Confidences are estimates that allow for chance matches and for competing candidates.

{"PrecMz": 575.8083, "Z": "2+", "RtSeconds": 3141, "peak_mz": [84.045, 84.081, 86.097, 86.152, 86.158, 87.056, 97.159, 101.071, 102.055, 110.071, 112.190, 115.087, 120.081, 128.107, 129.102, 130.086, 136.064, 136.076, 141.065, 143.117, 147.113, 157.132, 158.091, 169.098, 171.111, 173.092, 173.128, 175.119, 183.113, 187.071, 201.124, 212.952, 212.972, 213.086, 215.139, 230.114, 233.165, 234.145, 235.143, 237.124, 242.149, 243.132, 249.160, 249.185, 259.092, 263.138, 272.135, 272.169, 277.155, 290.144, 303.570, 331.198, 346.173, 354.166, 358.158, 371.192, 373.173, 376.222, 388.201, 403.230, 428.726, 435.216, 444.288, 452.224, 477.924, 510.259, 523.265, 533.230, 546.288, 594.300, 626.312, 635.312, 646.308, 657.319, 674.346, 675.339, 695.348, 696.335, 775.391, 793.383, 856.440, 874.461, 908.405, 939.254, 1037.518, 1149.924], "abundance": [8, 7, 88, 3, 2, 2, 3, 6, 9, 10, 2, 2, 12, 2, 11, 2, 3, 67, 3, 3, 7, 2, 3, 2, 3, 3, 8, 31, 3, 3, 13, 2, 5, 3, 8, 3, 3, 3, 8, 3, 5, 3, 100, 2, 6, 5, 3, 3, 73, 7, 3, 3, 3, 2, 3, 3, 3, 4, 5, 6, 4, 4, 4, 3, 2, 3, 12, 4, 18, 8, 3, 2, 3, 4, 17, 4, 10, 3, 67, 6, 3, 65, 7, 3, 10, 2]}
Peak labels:
84.045: imm(Q-NH3)
86.097: imm(L/I)
101.071: imm(Q)
136.076: imm(Y)
158.091: y1-NH3
173.128: internal VT-CO
175.119: y1
183.113: internal VT-H2O
201.124: internal VT
230.114: internal TQ
235.143: internal YV-CO
249.160: a2
263.138: internal YV
272.135: y2-H2O
277.155: b2
290.144: y2
373.173: internal TQE[+14.0157]
376.222: b3
388.201: y6^2+
403.230: y3
428.726: y7-H2O^2+
510.259: y8-H2O^2+
546.288: y4
657.319: y5-NH3
674.346: y5
775.391: y6
874.461: y7
1037.518: y8
Rank 1: LYVTQE[+14.0157]LDR [strong]
Precursor mass error: -0.8 ppm
Intensity explained: 72%
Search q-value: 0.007
Protein's organism: Bos taurus
Order taken from the database: none

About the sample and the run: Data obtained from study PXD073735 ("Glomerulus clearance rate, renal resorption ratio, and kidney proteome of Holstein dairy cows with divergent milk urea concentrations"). Sample species: Bos taurus. Conditions of this sample: strain: German Holstein; material: kidney cortex and medulla; medium: total mixed ration, 15% crude protein. Proteins were cut into peptides with trypsin. Spectra from Q Exactive HF.